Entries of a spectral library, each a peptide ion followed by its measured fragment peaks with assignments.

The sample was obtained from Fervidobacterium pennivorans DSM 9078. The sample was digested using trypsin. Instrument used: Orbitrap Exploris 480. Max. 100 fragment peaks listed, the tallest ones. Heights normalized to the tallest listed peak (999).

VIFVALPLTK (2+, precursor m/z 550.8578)
120.081 437 Imm-F
129.102 295 y1-H2O
130.065 27
130.086 30 y1-NH3
136.076 63
143.118 21 int. VA-CO
147.113 72 y1
155.082 18
157.097 70
157.133 17
159.092 20
169.134 112
171.113 32 int. VA
173.129 17
175.120 16
183.149 56 int. LP-CO
185.165 999 a2
197.128 97
201.123 28
211.143 72 int. LP
212.139 14
213.160 492 b2
219.149 262 int. FV-CO
226.541 254
226.572 88
229.151 12
230.149 35 y2-H2O
233.165 51 int. IF-CO
235.108 75
240.135 16
241.592 12
247.144 134 int. FV
248.161 174 y2
260.197 32
261.160 33 int. IF
270.183 13
282.179 25 int. ALP
284.197 18 int. VAL
294.182 24 int. PLT-H2O
296.197 37
312.191 93 int. PLT
315.207 27
318.181 186 int. FVA
360.228 120 b3
361.238 45
403.274 26
407.263 16
414.709 16
415.229 15
431.268 56 int. IFVA
440.286 52 y4-H2O
458.297 747 y4
461.616 17
461.949 20
475.286 41
489.251 15
496.312 16
528.320 25
571.382 125 y5
588.372 31
593.861 18
642.417 456 y6
645.339 22
691.915 47
701.463 21
741.485 201 y7
830.493 37
839.427 36
888.554 459 y8
958.593 31
1002.650 16
1087.640 27
Estimated confidence: 99%

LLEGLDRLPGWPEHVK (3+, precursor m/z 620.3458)
120.081 96
129.102 133 y1-H2O
130.066 32
130.087 45 y1-NH3
136.076 102
141.103 25
147.113 80 y1
159.092 141 Imm-W
175.120 53
183.150 28
185.165 52
197.129 28
199.108 27 int. PE-CO
199.181 999 a2
209.141 46 int. HV-CO
213.160 36
215.140 79 int. LE-CO
219.080 28
226.544 254
226.576 45
227.102 39 int. PE
227.176 324 b2
237.135 70 int. HV
243.135 65 int. LE
246.182 86 y2
300.156 26 int. LEG
305.170 35 y5++
336.167 39
345.225 39
364.162 89 int. PEH
383.240 128 y3
394.173 28
427.757 38
435.230 28
463.231 60 int. PEHV
476.287 158
498.768 25
555.324 28
571.284 46
596.321 56
609.337 306 y5
615.822 40
629.819 73
643.353 37
666.362 39
667.356 61 y11++
671.841 27
679.355 49
680.347 117
684.372 71
685.357 57
685.844 28
694.344 180
704.323 26
723.899 45 y12++
729.884 37 b13-H2O++
730.390 41 b13-NH3++
743.884 85
744.380 87
750.888 33
751.387 47
752.409 344 y13++
752.908 357 y13++ isotope
795.425 33
796.515 58
797.469 48
800.411 31
807.925 138 y14-H2O++
816.929 689 y14++
820.436 38
838.449 26
852.436 43 y7
853.456 40
854.511 115
855.500 49
873.474 212 y15++
881.592 64
882.579 36
895.476 91
909.590 93
910.571 57
949.489 147 y8
951.548 84
992.489 28
996.525 71
1006.511 43
1024.521 217
1062.569 27 y9
1064.601 44
1065.642 25
1094.596 26
1121.577 80
1137.602 45
1138.619 31
1222.643 30
1232.604 32
1250.615 219
1252.644 47
1363.705 39
1387.678 33
Estimated confidence: 99%